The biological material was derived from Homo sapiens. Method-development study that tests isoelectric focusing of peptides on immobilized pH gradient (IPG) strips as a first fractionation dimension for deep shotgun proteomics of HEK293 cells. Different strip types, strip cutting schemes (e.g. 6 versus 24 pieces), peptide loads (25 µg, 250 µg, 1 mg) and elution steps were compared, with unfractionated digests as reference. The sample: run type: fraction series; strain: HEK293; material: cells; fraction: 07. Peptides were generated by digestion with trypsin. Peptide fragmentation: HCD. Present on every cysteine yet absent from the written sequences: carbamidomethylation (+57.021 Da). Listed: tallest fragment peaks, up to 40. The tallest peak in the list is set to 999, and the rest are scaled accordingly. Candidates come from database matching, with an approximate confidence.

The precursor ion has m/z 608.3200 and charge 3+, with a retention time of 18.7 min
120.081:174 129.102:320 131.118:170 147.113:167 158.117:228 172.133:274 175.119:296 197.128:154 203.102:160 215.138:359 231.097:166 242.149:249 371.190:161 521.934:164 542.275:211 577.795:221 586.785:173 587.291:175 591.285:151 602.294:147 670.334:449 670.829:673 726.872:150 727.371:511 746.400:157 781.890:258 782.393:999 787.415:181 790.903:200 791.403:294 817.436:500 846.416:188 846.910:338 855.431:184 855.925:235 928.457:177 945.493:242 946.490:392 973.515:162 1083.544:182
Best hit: LQQLGEAHQAETEVLR with an M+1 precursor (prob. 75%); or LQQLGEAHQ[Deamidated]AETEVLR (prob. 10%)
From protein: Nuclear mitotic apparatus protein 1 (NUMA1, Q14980)
Residues: 771-786
Organism: Homo sapiens
Fragment ions, assuming the first: 175.119: y1, 242.149: b2, 371.190: internal LGEA, 670.334: y12²⁺, 670.829: y12²⁺ M+1, 726.872: y13²⁺, 727.371: y13²⁺ M+1, 746.400: y6, 781.890: y14-H2O²⁺, 782.393: y14-NH3²⁺, 790.903: y14²⁺, 791.403: y14²⁺ M+1, 817.436: y7, 846.416: y15-NH3²⁺, 928.457: y8-NH3, 945.493: y8, 946.490: y8 M+1